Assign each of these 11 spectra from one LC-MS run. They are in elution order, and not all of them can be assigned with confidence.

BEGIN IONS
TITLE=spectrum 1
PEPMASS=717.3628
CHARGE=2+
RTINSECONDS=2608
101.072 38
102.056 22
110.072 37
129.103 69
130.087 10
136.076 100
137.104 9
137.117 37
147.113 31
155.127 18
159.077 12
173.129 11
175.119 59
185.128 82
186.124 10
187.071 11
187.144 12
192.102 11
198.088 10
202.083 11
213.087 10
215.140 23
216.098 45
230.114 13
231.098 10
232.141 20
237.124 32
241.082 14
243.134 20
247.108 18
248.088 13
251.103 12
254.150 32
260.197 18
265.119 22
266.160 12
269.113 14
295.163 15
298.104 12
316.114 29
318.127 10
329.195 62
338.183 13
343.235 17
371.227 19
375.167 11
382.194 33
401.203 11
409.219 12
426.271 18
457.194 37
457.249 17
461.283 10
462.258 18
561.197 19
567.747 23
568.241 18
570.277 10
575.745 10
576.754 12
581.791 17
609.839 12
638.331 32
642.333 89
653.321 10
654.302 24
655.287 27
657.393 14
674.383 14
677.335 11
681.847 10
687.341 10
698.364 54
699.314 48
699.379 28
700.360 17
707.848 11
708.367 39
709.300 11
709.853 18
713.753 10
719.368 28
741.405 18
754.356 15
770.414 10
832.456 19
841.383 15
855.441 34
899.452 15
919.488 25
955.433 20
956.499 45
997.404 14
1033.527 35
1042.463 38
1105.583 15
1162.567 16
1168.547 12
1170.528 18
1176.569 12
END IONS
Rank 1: ASLENSLEETKGR (high, 90%)
PTMs: none
Ions assigned: 102.056: E immonium | 159.077: b2 | 175.119: y1 | 232.141: y2 | 254.150: b3-H2O | 401.203: b4 | 461.283: y4 | 581.791: y10^2 | 638.331: y11^2 | 681.847: y12^2 | 708.367: parent-H2O^2 | 719.368: y6 | 832.456: y7 | 919.488: y8 | 955.433: b9-H2O | 1033.527: y9 | 1162.567: y10

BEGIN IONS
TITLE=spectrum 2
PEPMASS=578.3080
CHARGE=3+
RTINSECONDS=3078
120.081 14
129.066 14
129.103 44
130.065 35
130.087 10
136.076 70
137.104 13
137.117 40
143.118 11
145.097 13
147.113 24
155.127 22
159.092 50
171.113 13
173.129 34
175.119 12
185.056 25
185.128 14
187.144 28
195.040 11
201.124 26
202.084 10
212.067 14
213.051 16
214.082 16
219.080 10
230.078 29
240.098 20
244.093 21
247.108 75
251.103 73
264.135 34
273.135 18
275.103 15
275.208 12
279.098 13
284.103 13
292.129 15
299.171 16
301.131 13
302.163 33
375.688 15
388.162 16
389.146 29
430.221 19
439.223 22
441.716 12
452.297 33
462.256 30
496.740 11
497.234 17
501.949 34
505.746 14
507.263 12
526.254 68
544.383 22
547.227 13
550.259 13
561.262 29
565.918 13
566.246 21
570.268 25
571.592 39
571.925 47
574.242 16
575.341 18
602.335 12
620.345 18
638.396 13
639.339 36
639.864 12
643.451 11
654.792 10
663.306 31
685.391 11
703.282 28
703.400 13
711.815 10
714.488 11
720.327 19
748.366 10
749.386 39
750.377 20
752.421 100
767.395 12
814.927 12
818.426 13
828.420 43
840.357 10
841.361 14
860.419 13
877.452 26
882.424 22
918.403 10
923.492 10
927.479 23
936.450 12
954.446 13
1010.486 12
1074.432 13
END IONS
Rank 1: DNPQTHYYAVAVVKK (high, 90%)
PTMs: none
Ions assigned: 129.103: y1-H2O | 130.087: y1-NH3 | 136.076: Y immonium | 147.113: y1 | 202.084: a2 | 212.067: b2-H2O | 213.051: b2-NH3 | 230.078: b2 | 275.208: y2 | 501.949: y13^3 | 544.383: y5 | 639.864: y11^2 | 643.451: y6 | 714.488: y7 | 752.421: y13^2

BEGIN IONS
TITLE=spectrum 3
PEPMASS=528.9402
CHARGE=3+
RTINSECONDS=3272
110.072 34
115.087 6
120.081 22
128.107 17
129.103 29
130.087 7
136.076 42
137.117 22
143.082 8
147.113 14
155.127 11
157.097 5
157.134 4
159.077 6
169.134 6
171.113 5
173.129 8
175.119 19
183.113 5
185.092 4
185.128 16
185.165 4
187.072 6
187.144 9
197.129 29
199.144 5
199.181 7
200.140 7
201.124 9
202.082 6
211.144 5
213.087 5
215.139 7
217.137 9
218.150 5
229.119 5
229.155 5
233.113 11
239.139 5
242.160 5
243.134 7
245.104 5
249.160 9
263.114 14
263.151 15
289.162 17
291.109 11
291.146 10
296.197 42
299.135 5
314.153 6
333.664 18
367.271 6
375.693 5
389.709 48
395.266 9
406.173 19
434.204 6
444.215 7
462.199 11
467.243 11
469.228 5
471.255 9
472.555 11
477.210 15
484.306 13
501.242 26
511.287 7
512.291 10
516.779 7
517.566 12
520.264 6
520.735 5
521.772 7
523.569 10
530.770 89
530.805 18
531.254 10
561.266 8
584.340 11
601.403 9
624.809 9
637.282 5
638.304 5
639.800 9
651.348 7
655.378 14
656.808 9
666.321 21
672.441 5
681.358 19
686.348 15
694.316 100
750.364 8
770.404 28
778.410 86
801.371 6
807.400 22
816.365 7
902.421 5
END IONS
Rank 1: TRSEGYIPSNYVAK (high, 90%)
PTMs: none
Ions assigned: 129.103: y1-H2O | 130.087: y1-NH3 | 136.076: Y immonium | 147.113: y1 | 200.140: y2-H2O | 201.124: y2-NH3 | 218.150: y2 | 299.135: int PSN | 389.709: y7^2 | 444.215: b8-NH3^2 | 462.199: int PSNY | 531.254: b5 | 561.266: int PSNYV | 666.321: a6 | 681.358: y6 | 694.316: b6 | 778.410: y7 | 807.400: b7

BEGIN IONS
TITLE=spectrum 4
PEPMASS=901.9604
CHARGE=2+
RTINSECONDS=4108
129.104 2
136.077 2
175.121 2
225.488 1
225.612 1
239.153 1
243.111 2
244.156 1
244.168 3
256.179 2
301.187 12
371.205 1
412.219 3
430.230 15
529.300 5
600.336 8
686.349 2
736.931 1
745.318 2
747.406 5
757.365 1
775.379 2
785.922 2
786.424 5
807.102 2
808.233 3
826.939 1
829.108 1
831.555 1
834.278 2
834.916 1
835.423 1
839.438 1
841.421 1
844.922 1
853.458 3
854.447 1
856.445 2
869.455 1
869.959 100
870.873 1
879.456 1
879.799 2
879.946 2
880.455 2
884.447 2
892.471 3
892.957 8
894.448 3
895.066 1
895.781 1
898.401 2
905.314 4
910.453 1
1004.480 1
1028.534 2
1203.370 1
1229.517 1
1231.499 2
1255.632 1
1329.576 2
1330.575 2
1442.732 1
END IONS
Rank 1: VRDVSEITGAPEM(+15.99)LGGR (high, 90%)
PTMs: oxidation on M13
Ions assigned: 175.121: y1 | 239.153: b2-NH3 | 256.179: b2 | 371.205: b3 | 686.349: b6 | 757.365: y7-H2O | 775.379: y7 | 839.438: y9-CH4SO | 869.959: parent-CH4SO^2 | 892.957: parent-H2O^2 | 1004.480: y10 | 1028.534: b10

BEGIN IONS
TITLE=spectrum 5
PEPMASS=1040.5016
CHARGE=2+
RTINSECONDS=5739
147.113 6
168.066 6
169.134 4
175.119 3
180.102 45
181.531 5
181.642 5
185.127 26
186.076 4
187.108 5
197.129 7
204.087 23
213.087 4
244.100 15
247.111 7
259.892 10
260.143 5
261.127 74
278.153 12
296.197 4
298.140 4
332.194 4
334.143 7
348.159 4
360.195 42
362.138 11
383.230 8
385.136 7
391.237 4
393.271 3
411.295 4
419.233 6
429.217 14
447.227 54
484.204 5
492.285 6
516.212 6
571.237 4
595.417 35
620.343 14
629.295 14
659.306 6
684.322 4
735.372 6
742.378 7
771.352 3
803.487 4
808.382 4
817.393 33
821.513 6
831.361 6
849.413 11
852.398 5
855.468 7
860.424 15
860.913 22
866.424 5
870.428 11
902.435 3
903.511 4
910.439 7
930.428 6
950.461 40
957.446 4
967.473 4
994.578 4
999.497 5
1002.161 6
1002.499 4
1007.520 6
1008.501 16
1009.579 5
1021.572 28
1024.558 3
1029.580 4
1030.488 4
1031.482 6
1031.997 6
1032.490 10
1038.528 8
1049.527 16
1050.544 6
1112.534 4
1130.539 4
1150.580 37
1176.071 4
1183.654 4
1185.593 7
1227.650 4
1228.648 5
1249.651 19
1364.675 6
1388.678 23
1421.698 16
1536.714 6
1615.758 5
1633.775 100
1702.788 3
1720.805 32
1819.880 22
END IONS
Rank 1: IM(+15.99)VSPDGDVTVTNDGATIMK (very high, 99%)
PTMs: oxidation on M2
Ions assigned: 147.113: y1 | 187.108: int VS | 197.129: b2-CH4SO | 213.087: int PD | 247.111: int M(+15.99)V | 260.143: y2-H2O | 261.127: b2 | 278.153: y2 | 296.197: b3-CH4SO | 334.143: int M(+15.99)VS | 360.195: b3 | 383.230: b4-CH4SO | 385.136: int PDGD | 391.237: y3 | 419.233: a4 | 429.217: b4-H2O | 447.227: b4 | 484.204: int PDGDV | 492.285: y4 | 620.343: y6 | 659.306: b6 | 735.372: y7 | 808.382: y16-H2O^2 | 817.393: y16^2 | 831.361: b8 | 849.413: y8 | 852.398: y17-NH3^2 | 860.913: y17^2 | 866.424: b9-CH4SO | 902.435: a9 | 910.439: y18^2 | 930.428: b9 | 950.461: y9 | 967.473: b10-CH4SO | 1008.501: parent-CH4SO^2 | 1031.482: b10 | 1031.997: parent-NH3^2 | 1032.490: parent-NH3^2 13C | 1049.527: y10 | 1112.534: b11-H2O | 1130.539: b11 | 1150.580: y11 | 1249.651: y12 | 1364.675: y13 | 1421.698: y14 | 1536.714: y15 | 1615.758: y16-H2O | 1633.775: y16 | 1702.788: y17-H2O | 1720.805: y17 | 1819.880: y18

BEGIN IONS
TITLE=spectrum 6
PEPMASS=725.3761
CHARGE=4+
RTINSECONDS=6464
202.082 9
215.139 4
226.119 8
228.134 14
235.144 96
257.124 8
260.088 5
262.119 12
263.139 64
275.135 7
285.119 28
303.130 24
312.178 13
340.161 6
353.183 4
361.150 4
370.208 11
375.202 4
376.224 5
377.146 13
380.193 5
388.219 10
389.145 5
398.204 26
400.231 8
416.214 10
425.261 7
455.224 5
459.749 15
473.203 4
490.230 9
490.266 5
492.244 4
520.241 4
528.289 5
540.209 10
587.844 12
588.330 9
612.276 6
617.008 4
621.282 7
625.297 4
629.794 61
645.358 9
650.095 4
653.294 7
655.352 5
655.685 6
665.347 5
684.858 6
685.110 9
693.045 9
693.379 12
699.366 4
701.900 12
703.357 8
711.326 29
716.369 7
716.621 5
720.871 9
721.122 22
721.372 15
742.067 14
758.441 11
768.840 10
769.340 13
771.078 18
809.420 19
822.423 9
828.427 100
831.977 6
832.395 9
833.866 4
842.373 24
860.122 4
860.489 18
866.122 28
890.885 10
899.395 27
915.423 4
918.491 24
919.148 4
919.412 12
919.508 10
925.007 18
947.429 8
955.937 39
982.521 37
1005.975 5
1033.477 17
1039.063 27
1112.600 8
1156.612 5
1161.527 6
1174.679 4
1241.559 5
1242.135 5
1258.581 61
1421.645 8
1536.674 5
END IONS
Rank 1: SGGTLGDSFLDEGFLLDKKPGVHQPQR (very high, 99%)
PTMs: none
Ions assigned: 202.082: b3 | 215.139: int TL | 226.119: int QP | 260.088: int GDS | 275.135: a4 | 285.119: b4-H2O | 303.130: b4 | 388.219: a5 | 398.204: b5-H2O | 400.231: y3 | 416.214: b5 | 455.224: b6-H2O | 459.749: y8^2 | 528.289: y4 | 587.844: y10^2 | 617.008: y16^3 | 645.358: y11^2 | 655.352: y17^3 | 655.685: y17^3 13C | 665.347: y5 | 693.045: y18^3 | 693.379: y18^3 13C | 701.900: y12^2 | 720.871: parent-H2O^4 | 721.122: parent-NH3^4 | 721.372: parent-NH3^4 13C | 742.067: y19^3 | 758.441: y13^2 | 771.078: y20^3 | 809.420: y21^3 | 828.427: y22^3 | 831.977: y14^2 | 860.489: y15^2 | 918.491: y8 | 925.007: y16^2 | 982.521: y17^2 | 1039.063: y18^2 | 1112.600: y19^2 | 1174.679: y10 | 1242.135: y22^2
Likely interfering peptide: YVINFDYPQNSEDYIHR, 3+, precursor 725.01. Ions: 263.139: b2 | 312.178: y2 | 376.224: b3 | 425.261: y3 | 490.266: b4 | 703.357: y5 | 832.395: y6 | 915.423: b7 | 1161.527: y9 | 1258.581: y10 | 1421.645: y11 | 1536.674: y12

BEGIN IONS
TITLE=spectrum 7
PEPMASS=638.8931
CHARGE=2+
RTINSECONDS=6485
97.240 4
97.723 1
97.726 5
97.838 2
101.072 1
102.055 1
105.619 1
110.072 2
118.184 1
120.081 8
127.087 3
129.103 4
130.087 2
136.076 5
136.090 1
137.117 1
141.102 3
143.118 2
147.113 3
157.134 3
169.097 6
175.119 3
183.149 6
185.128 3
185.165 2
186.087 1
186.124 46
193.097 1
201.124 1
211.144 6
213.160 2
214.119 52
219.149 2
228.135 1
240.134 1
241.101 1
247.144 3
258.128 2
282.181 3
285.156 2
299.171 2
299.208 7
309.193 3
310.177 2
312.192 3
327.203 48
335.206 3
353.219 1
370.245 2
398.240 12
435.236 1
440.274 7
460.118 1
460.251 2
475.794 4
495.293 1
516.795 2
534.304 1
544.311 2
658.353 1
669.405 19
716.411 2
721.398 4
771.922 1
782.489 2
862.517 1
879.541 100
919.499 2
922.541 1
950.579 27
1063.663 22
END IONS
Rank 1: NVLAPIPNALVR (high, 90%)
PTMs: none
Ions assigned: 141.102: int AP-CO | 157.134: int LA-CO | 169.097: int AP | 175.119: y1 | 183.149: int PI-CO | 185.128: int LA | 185.165: int VL-CO | 186.087: int NA | 186.124: a2 | 211.144: int PI | 213.160: int VL | 214.119: b2 | 282.181: int LAP | 299.171: int NAL | 299.208: a3 | 309.193: b3-H2O | 310.177: b3-NH3 | 327.203: b3 | 335.206: y6^2 | 370.245: y3-NH3 | 398.240: b4 | 440.274: y8^2 | 475.794: y9^2 | 495.293: b5 | 669.405: y6 | 782.489: y7 | 862.517: y8-NH3 | 879.541: y8 | 950.579: y9 | 1063.663: y10

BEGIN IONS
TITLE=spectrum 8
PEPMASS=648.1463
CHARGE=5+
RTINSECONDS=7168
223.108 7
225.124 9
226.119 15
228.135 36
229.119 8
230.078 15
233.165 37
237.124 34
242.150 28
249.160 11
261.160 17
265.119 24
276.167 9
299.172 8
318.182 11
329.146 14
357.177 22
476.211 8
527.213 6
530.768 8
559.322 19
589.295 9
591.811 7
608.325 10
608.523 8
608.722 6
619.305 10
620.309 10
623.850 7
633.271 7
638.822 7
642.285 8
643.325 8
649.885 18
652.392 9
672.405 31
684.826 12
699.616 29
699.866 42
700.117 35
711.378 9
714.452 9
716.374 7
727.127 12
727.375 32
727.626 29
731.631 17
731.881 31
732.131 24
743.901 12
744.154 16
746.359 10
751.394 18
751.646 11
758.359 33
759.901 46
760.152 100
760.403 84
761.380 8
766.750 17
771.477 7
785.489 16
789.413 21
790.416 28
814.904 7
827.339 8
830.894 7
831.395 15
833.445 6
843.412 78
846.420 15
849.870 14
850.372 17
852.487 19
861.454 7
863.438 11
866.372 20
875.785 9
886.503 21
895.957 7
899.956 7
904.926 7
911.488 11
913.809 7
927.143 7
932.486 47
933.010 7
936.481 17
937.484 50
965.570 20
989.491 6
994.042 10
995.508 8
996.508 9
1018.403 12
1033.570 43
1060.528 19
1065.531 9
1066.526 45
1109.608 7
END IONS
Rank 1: TVLQGLEALRVEHVSIM(+15.99)NGIAEVQKDNEK (low, 40%)
Ions assigned: 530.768: y9^2 | 643.325: y17^3 | 746.359: y13^2 | 761.380: y6 | 846.420: y15^2 | 875.785: y23^3 | 895.957: y16^2 | 932.486: y25^3 | 989.491: y8 | 1060.528: y9

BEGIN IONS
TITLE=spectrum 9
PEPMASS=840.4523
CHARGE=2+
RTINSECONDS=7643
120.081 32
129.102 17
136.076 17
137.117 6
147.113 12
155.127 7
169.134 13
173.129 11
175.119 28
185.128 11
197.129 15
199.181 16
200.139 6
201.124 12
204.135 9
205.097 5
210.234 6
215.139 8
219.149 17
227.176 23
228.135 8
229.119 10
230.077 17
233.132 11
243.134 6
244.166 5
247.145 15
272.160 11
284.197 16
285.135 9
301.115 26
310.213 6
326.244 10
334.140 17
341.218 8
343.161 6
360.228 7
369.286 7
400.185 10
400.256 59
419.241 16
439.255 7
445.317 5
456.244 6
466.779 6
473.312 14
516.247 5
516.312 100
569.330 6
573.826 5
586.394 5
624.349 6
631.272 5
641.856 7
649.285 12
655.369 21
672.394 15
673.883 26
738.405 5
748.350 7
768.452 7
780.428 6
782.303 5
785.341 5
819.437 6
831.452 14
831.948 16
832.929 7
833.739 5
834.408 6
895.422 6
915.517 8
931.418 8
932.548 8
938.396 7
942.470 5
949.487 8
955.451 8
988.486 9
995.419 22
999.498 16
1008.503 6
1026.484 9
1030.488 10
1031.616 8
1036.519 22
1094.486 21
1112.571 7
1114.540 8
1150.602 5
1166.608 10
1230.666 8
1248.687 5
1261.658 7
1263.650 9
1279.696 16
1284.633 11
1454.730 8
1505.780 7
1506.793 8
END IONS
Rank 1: FGEVTDVFIPRPFR (very high, 99%)
PTMs: none
Ions assigned: 120.081: F immonium | 175.119: y1 | 205.097: b2 | 334.140: b3 | 360.228: int VFI | 419.241: y3 | 466.779: y7^2 | 516.247: b5-H2O | 516.312: y8^2 | 573.826: y9^2 | 624.349: y10^2 | 631.272: b6-H2O | 649.285: b6 | 655.369: y5-NH3 | 672.394: y5 | 673.883: y11^2 | 738.405: y12^2 | 748.350: b7 | 768.452: y6-NH3 | 831.452: parent-H2O^2 | 831.948: parent-H2O^2 13C | 895.422: b8 | 915.517: y7-NH3 | 932.548: y7 | 1008.503: b9 | 1031.616: y8 | 1230.666: y10-NH3 | 1261.658: b11 | 1505.780: b13 | 1506.793: b13 13C
Likely interfering peptide: SLAFNISSASESLDLK, 2+, precursor 841.44. Ions: 147.113: y1 | 201.124: b2 | 272.160: b3 | 949.487: y9 | 1036.519: y10 | 1263.650: y12

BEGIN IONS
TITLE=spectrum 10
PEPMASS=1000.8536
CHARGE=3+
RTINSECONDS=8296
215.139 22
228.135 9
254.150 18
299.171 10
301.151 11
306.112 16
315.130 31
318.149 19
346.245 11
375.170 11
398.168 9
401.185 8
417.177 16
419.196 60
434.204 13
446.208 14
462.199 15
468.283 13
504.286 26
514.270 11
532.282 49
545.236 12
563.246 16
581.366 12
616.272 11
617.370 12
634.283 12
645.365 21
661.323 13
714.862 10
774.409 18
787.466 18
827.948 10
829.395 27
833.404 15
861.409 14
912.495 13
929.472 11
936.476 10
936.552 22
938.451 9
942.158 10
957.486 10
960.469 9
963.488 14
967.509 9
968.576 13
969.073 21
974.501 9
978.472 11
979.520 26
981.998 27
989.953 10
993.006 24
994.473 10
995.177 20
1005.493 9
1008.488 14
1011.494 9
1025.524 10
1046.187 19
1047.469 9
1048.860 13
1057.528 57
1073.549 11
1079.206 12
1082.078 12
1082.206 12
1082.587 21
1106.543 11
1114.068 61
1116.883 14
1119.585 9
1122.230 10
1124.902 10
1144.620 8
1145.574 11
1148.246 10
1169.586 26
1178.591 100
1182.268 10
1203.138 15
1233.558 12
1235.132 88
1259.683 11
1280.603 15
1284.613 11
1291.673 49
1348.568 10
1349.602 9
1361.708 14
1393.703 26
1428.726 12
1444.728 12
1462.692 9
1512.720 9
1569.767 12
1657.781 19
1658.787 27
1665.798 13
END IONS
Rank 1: ITGM(+15.99)LLEIENSELLHM(+15.99)IEDQEALKAK (very high, 99%)
PTMs: oxidation on M4 and oxidation on M16
Ions assigned: 215.139: b2 | 254.150: b3-H2O | 306.112: int TGM(+15.99) | 318.149: int GM(+15.99)L | 346.245: y3 | 401.185: b4-H2O | 419.196: b4 | 468.283: b5-CH4SO | 504.286: a5 | 514.270: b5-H2O | 532.282: b5 | 581.366: b6-CH4SO | 617.370: a6 | 645.365: b6 | 714.862: y12^2 | 774.409: b7 | 787.466: y7 | 827.948: y14^2 | 929.472: y24^3 | 979.520: parent-CH4SO^3 | 993.006: y17^2 | 995.177: parent-NH3^3 | 1025.524: y18-CH4SO^2 | 1057.528: y18^2 | 1114.068: y19^2 | 1144.620: y10 | 1169.586: y20-H2O^2 | 1178.591: y20^2 | 1203.138: y21-CH4SO^2 | 1235.132: y21^2 | 1361.708: y24-CH4SO^2 | 1393.703: y24^2 | 1428.726: y12

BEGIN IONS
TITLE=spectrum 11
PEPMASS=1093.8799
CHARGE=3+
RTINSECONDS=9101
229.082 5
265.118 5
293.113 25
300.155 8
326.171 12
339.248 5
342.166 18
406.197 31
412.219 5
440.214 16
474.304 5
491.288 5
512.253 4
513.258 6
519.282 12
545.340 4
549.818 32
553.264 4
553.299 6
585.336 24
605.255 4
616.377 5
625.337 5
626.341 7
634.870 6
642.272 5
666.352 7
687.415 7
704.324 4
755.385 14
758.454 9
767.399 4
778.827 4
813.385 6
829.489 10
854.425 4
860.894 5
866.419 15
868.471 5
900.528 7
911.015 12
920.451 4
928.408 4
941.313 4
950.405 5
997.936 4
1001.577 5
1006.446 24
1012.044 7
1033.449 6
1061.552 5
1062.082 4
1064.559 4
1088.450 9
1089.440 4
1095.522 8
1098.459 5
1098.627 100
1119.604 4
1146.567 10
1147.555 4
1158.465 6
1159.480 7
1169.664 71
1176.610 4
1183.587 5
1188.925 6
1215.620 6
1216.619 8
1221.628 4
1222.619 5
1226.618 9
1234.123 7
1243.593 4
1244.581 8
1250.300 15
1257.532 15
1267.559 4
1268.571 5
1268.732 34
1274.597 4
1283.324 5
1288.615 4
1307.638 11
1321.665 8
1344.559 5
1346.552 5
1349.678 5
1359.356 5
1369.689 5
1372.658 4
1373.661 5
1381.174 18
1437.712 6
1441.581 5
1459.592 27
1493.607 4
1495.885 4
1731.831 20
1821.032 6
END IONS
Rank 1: YELLFM(+15.99)DDDVSDPLDNLVAPTAAAAAAAAGKK (very high, 99%)
PTMs: oxidation on M6
Ions assigned: 265.118: a2 | 293.113: b2 | 326.171: int DPL | 406.197: b3 | 412.219: int PTAAA | 440.214: int PLDN | 474.304: y5 | 491.288: a4 | 519.282: b4 | 545.340: y6 | 549.818: y13^2 | 553.299: int PLDNL | 585.336: y14^2 | 616.377: y7 | 634.870: y15^2 | 666.352: b5 | 687.415: y8 | 758.454: y9 | 813.385: b6 | 829.489: y10 | 900.528: y11 | 911.015: y20^2 | 928.408: b7 | 1001.577: y12 | 1012.044: y22^2 | 1098.627: y13 | 1158.465: b9 | 1169.664: y14 | 1176.610: y25^2 | 1234.123: y26^2 | 1257.532: b10 | 1268.732: y15 | 1307.638: y27^2 | 1344.559: b11 | 1372.658: y28-NH3^2 | 1381.174: y28^2 | 1437.712: y29^2 | 1441.581: b12-H2O | 1459.592: b12 | 1821.032: y20

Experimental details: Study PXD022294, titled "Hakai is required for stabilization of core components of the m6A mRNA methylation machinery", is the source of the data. The biological source of the sample is Drosophila melanogaster. Sample details: strain: S2R+; material: cells; silac mix: Hakai knockdown (heavy) vs lacZ control knockdown (light), forward. The proteins were cleaved with trypsin. The peptide ions were fragmented by HCD; the mass spectrometer was Q Exactive Plus.